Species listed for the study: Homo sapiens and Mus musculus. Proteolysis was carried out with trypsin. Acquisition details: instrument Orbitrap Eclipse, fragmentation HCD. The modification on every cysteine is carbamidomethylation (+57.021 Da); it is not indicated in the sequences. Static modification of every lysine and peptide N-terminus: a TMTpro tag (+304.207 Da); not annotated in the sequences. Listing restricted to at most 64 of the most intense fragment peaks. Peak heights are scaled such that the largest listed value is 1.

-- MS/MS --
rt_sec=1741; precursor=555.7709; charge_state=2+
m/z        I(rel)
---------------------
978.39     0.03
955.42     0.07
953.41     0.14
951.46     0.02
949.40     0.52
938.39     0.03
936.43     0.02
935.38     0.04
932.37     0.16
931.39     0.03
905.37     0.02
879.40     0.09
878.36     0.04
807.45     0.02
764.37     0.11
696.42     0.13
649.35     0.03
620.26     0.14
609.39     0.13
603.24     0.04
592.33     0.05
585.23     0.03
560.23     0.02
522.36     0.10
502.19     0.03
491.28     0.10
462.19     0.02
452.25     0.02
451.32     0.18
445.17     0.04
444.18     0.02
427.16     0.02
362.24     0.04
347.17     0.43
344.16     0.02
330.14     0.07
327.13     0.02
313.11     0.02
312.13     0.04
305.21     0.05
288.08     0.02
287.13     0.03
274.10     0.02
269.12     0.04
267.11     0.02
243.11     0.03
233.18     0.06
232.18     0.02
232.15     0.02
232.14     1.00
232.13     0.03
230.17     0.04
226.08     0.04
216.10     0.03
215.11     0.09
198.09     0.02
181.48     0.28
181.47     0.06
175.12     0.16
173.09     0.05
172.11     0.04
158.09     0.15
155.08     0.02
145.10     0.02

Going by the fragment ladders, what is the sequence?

Precursor at m/z 555.7709 and 2+, hence neutral mass 1109.527 Da.

The y series goes from the C-terminus, and its starting value is water plus a proton (19.018):
y1 175.12: +156.10 = R
y2 232.14: +57.02 = G
y3 347.17: +115.03 = D
y4 462.19: +115.02 = D
y6 620.26: +158.07 = a gap, perhaps A + S, or G + T
The whole peptide (MH+) lies 490.27 above the last y ion, matching a gap, perhaps W, or A + D, or E + G, after taking off the terminal +304.21

b ladder as read from the N-terminus, with a proton (1.007) as the base:
b1 362.24: +361.23 = G with the terminal +304.21
b2 491.28: +129.04 = E
b3 592.33: +101.05 = T
b4 649.35: +57.02 = G
b5 764.37: +115.02 = D
b6 879.40: +115.03 = D
b7 936.43: +57.03 = G
Last b ion to whole peptide (MH+, less water): 156.09 = R

For the matched peptide, GETGDDGR, the calculated mass is 1109.527 Da.

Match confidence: high, 99%
Labelled peaks: {"175.12": "y1", "232.14": "y2", "347.17": "y3", "462.19": "y4", "620.26": "y6", "362.24": "b1", "491.28": "b2", "592.33": "b3", "649.35": "b4", "764.37": "b5", "879.40": "b6", "936.43": "b7", "158.09": "y1-NH3", "215.11": "y2-NH3", "330.14": "y3-NH3", "444.18": "y4-H2O", "445.17": "y4-NH3", "502.19": "y5-NH3", "603.24": "y6-NH3", "274.10": "internal-TGD", "288.08": "internal-GDD", "305.21": "tag ion"}